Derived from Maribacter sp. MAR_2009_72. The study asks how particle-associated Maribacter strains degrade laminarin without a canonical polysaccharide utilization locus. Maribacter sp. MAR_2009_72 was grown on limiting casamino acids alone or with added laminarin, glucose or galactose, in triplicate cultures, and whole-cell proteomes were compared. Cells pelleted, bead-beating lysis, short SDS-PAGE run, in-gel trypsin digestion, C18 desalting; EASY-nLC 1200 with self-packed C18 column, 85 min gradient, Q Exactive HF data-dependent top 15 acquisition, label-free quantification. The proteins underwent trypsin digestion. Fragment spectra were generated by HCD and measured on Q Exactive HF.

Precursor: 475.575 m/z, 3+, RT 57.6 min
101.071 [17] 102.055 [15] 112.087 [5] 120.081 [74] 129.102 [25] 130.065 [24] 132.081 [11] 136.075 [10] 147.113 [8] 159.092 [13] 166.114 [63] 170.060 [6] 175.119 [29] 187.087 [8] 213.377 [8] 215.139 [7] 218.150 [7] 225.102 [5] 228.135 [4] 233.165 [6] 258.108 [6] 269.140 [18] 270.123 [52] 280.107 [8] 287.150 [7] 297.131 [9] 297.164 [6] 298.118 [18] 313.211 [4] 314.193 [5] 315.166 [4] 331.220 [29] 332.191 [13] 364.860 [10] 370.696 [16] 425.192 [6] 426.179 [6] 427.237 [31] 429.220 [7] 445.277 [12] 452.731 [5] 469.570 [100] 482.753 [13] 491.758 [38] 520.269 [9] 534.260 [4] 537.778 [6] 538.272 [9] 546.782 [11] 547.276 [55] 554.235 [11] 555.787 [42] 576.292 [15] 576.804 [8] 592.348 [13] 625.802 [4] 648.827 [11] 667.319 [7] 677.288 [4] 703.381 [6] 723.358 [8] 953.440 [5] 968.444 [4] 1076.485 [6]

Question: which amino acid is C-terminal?
It is arginine (R).

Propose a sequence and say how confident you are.
  QWQELFFDRR (99%)

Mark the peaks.
175.12 -> y1, 331.22 -> y2, 166.11 -> y2^2+, 297.16 -> y4^2+, 370.70 -> y5^2+, 427.24 -> y6^2+, 491.76 -> y7^2+, 555.79 -> y8^2+, 648.83 -> y9^2+, 625.80 -> b9^2+, 313.21 -> y2-H2O, 314.19 -> y2-NH3, 429.22 -> y3-NH3, 576.29 -> y4-NH3, 723.36 -> y5-NH3, 482.75 -> y7-H2O^2+, 546.78 -> y8-H2O^2+, 547.28 -> y8-NH3^2+, 297.13 -> b2-H2O, 298.12 -> b2-NH3, 425.19 -> b3-H2O, 426.18 -> b3-NH3, 554.24 -> b4-H2O, 667.32 -> b5-H2O, 1076.49 -> b8-H2O, 101.07 -> a1, 287.15 -> a2, 469.57 -> precursor-H2O^3+, 258.11 -> int(QE), 102.06 -> imm. E, 112.09 -> imm. R-NH3, 120.08 -> imm. F, 159.09 -> imm. W

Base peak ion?
The signal at m/z 469.570 is annotated precursor-H2O^3+: the whole peptide after loss of water.

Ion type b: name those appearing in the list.
b9.

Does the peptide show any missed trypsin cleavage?
1, C-terminal to R9.

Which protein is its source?
Acetolactate synthase (ilvB, A0ABU7IVJ8, Maribacter cobaltidurans), residues 495 to 504.